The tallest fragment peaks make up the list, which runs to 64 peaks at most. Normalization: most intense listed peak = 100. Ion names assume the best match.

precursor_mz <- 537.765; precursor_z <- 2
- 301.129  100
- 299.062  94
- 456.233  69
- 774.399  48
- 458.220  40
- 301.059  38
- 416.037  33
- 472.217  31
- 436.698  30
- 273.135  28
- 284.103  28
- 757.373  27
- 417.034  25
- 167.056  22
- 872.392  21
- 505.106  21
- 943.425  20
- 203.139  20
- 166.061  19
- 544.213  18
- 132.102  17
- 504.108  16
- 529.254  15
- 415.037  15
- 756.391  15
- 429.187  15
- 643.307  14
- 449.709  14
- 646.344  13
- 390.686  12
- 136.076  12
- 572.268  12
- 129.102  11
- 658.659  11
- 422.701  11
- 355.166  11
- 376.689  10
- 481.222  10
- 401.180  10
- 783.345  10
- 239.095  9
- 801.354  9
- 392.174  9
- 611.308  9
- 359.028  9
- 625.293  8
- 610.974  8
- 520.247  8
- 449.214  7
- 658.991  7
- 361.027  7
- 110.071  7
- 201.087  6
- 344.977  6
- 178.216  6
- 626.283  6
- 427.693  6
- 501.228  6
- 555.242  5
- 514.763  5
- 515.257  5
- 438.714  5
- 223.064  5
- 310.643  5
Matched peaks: 132.10 [y1 +I], 203.14 [y2 +A], 646.34 [y6], 774.40 [y7 +Q], 456.23 [y8^2 +H], 301.13 [b2 +YH], 429.19 [b3 +Q], 544.21 [b4 +D], 801.35 [b6 +KE], 401.18 [b6^2], 872.39 [b7 +A], 436.70 [b7^2], 943.43 [b8 +A], 472.22 [b8^2], 756.39 [y7-H2O], 757.37 [y7-NH3], 783.35 [b6-H2O], 392.17 [b6-H2O^2], 427.69 [b7-H2O^2], 273.14 [a2], 529.25 [precursor-NH3^2], 201.09 [internal EA], 501.23 [internal QDKE], 110.07 [immonium H], 136.08 [immonium Y]
Best candidate: YHQDKEAAI - 99%
Molecular formula: C47H71N13O16
Intensity explained: 49%
Bonds covered: 7 of 8
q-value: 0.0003

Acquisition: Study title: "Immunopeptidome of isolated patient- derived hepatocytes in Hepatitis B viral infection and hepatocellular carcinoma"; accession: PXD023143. The sample was prepared from Homo sapiens. The study maps HLA class I peptides presented by primary hepatocytes isolated from liver tissue of patients with HBV infection and/or hepatocellular carcinoma, to find HBV-derived and tumour-associated antigen peptides for immunotherapy. Hepatocytes from tumour-free and tumour tissues were isolated without perfusion, HLA-I complexes were immunoprecipitated, and the eluted peptides were identified by LC-MS/MS. Sample conditions: extract: HLA-I bound peptides (immunoprecipitation). Digestion: none; peptides measured without protease treatment. Acquisition details: instrument Orbitrap Fusion Lumos, fragmentation HCD.